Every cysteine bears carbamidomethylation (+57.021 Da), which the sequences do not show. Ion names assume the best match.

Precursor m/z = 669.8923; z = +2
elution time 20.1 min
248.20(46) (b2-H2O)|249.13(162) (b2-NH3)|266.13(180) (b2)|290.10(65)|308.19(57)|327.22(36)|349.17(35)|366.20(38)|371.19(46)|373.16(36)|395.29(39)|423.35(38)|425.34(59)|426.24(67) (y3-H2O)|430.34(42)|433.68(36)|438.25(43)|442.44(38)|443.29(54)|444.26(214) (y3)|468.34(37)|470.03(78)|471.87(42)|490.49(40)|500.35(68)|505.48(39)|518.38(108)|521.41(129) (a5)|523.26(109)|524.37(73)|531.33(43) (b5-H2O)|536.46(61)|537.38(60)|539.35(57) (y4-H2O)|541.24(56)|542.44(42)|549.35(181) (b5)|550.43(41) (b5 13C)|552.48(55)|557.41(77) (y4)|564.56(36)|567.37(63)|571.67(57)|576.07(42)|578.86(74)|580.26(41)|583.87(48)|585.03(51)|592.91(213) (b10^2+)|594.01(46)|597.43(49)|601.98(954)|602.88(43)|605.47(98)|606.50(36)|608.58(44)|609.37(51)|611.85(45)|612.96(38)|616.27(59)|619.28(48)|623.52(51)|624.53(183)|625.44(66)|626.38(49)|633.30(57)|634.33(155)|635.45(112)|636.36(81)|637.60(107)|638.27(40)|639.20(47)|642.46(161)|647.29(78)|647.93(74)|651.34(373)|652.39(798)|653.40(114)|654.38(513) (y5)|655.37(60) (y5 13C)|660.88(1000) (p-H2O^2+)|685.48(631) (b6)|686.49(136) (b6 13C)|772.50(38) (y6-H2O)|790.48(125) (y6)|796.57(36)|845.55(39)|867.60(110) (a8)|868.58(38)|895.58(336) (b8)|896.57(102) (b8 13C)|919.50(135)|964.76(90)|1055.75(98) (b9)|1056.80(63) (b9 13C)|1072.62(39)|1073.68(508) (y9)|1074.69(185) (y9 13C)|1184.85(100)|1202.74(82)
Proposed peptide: VR[+10.0083]PSVK[+8.0142]PICEK[+8.0142] [99%]
Mods: a heavy SILAC label on R2, a heavy SILAC label on K6 and a heavy SILAC label on K11; Elemental formula: C39[13C]18H101N9[15N]8O16S; Theoretical neutral mass: 1337.7700 Da; Precursor error: +0.1 ppm; Bonds covered: 7 of 10; Observed mass: 1337.770 Da

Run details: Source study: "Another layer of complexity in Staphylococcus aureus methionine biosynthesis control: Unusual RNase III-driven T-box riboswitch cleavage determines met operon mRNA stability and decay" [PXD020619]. The analysed material came from Staphylococcus aureus subsp. aureus str. Newman. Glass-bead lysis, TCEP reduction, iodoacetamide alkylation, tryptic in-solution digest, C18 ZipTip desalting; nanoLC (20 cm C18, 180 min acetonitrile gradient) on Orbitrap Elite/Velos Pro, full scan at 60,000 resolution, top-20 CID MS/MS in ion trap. Enzymatic digestion was performed using trypsin. The technique used to fragment the peptides was CID. Low-resolution MS/MS; allow 0.5 m/z on fragment masses.